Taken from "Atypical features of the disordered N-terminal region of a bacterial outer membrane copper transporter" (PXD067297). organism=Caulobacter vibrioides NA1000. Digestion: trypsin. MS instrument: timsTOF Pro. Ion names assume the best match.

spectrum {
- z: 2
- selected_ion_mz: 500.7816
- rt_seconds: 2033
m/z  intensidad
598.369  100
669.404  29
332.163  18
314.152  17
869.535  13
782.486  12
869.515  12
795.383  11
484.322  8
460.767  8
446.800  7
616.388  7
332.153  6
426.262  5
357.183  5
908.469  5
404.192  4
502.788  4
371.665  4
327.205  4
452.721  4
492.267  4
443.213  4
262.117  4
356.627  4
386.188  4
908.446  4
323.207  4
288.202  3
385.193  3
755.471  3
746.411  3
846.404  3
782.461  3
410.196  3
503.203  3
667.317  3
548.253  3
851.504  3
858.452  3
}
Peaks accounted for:
y2 288.20
b3-H2O 314.15
b3 332.16
b4-H2O 385.19
y9-H2O(2+) 426.26
p-NH3(2+) 492.27
y6 598.37
y7 669.40
y8 782.49
y9-H2O 851.50
y9 869.52
Proposed peptide: MSLAPGGVLR
Confidence in the match: 99%
Formula: C43H77N13O12S
Calculated monoisotopic mass: 999.5535 Da
Mass error: -4.9 ppm
Explained intensity: 59%
Cleavages seen: 5 of 9
Source protein: Zinc metalloprotease (CCNA_00251, A0A0H3C5H5)
Position in protein: 79-88
Organism: Caulobacter vibrioides
Precursor neutral mass: 999.549 Da
Residues whose order the peaks leave open: P5-V8, L9-R10